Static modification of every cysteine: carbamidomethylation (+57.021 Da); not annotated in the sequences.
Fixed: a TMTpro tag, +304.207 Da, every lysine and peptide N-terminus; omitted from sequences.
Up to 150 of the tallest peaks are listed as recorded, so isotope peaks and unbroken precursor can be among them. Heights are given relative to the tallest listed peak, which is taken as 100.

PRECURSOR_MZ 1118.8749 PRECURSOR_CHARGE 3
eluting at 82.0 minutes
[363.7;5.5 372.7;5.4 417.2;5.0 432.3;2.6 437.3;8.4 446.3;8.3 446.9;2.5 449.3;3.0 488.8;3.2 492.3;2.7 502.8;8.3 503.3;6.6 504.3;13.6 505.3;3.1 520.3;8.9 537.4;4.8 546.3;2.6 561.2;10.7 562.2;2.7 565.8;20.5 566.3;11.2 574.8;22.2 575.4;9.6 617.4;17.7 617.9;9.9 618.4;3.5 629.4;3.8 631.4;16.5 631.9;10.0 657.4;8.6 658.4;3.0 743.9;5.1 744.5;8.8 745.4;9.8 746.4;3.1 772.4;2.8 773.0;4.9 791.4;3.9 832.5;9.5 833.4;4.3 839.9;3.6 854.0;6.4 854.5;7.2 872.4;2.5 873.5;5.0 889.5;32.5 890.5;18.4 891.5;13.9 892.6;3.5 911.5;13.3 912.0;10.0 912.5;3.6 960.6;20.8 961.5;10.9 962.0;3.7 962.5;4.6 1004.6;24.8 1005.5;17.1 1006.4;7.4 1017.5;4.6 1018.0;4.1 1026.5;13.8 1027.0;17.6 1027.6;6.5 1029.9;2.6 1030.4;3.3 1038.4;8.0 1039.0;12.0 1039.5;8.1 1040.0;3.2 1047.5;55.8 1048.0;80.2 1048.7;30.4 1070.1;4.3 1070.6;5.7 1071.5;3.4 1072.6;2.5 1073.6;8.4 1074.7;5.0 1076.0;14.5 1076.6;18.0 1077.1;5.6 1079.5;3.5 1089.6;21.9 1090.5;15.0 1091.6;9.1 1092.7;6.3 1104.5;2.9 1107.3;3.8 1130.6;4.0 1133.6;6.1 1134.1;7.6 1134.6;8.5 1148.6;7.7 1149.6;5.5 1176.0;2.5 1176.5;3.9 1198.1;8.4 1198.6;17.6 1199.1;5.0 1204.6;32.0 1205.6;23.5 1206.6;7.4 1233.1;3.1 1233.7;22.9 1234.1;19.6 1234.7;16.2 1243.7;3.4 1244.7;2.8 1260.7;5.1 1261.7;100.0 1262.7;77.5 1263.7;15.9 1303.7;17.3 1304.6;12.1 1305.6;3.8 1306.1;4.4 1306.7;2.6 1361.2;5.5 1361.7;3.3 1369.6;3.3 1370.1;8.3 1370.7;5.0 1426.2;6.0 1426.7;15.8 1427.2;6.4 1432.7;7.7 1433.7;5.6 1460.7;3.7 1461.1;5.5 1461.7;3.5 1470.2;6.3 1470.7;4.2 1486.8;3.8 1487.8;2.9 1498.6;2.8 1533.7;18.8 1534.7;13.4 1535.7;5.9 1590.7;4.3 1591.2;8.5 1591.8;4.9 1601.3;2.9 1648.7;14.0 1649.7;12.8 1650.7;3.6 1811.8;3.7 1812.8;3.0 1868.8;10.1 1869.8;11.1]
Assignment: SGAHSFISGLPQGYDTEVDEAGSQLSGGQR
Estimated confidence: confident, 99%
Other possibilities: n/a
Mods: only the fixed ones
Theoretical neutral mass: 3353.6085 Da
Explained intensity: 57%
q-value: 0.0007
Labelled peaks: 417.2 = y4, 446.3 = b6^2, 449.3 = b2, 502.8 = b7^2, 504.3 = y5, 505.3 = y5 13C, 520.3 = b3, 574.8 = b9^2, 617.4 = y6, 631.4 = b10^2, 657.4 = b4, 658.4 = b4 13C, 744.5 = b5, 745.4 = y7, 746.4 = y7 13C, 832.5 = y8, 833.4 = y8 13C, 873.5 = b6-H2O, 889.5 = y9, 890.5 = y9 13C, 911.5 = b15^2, 960.6 = y10, 961.5 = y10 13C, 962.0 = b16^2, 1004.6 = b7, 1005.5 = b7 13C, 1026.5 = b17^2, 1047.5 = y20^2, 1073.6 = b8-H2O, 1074.7 = b8-H2O 13C, 1076.0 = b18^2, 1089.6 = y11, 1090.5 = y11 13C, 1130.6 = b9-H2O, 1133.6 = b19^2, 1148.6 = b9, 1149.6 = b9 13C, 1198.1 = b20^2, 1204.6 = y12, 1205.6 = y12 13C, 1233.7 = b21^2, 1243.7 = b10-H2O, 1244.7 = b10-H2O 13C, 1261.7 = b10, 1262.7 = b10 13C, 1303.7 = y13, 1304.6 = y13 13C, 1370.1 = b24^2, 1426.2 = b25^2, 1432.7 = y14, 1433.7 = y14 13C, 1486.8 = b12, 1487.8 = b12 13C, 1533.7 = y15, 1534.7 = y15 13C, 1591.2 = b29^2, 1648.7 = y16, 1649.7 = y16 13C, 1811.8 = y17, 1812.8 = y17 13C, 1868.8 = y18, 1869.8 = y18 13C

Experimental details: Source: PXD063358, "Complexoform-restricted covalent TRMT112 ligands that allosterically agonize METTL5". The sample analysed here came from Homo sapiens. Experimental condition: strain: Ramos; material: cells; extract: streptavidin enrichment of probe-labelled proteins (protein-directed ABPP); method: TMT multiplex, MS3, Orbitrap; multiplexed conditions: DMSO or competitors FWG-1A, FWG-1B, FWG-2A, FWG-2B (50 µM, 3 h) followed by alkyne probes FWG-3A, FWG-3B, FWG-4A, FWG-4B (10 µM, 1 h); fraction: 06. The enzyme used for digestion was trypsin. Fragmented by CID. Low-resolution MS/MS; allow 0.5 m/z on fragment masses.